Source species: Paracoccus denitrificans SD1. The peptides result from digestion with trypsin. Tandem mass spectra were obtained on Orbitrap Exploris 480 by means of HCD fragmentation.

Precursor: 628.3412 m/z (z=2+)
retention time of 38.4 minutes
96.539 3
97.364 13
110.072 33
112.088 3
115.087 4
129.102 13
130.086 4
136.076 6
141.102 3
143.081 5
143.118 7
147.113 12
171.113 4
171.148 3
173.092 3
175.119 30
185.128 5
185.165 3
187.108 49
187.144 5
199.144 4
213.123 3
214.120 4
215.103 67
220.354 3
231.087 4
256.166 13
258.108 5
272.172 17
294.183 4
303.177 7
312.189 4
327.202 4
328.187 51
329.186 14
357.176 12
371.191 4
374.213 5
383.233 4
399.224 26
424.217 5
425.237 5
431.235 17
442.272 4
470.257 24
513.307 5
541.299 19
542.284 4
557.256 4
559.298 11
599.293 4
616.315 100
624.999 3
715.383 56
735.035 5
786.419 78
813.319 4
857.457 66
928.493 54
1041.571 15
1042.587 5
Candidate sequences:
#1 DVLAAAVGQGAQR (confidence 99%)
Chemical formula: C52H90N18O18 | Calculated mass: 1254.6680 Da | Share of listed intensity explained: 77% | Backbone bonds with an ion: 11 of 12 | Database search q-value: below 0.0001 | Organism: Paracoccus denitrificans | Observed mass: 1254.668 Da | Stretches of unproven order: D1-V2
Interpreted peaks:
112.088	imm R-NH3
115.087	int(AA-CO)
143.081	int(AA)
143.118	int(AV-CO)
171.113	int(AV)
175.119	y1
185.128	int(LA)
187.108	a2
214.120	int(AAA)
215.103	b2
256.166	int(LAA)
303.177	y2
327.202	int(LAAA)
328.187	b3
374.213	y3
399.224	b4
431.235	y4
470.257	b5
541.299	b6
559.298	y5
599.293	y6-NH3
616.315	y6
715.383	y7
786.419	y8
857.457	y9
928.493	y10
1041.571	y11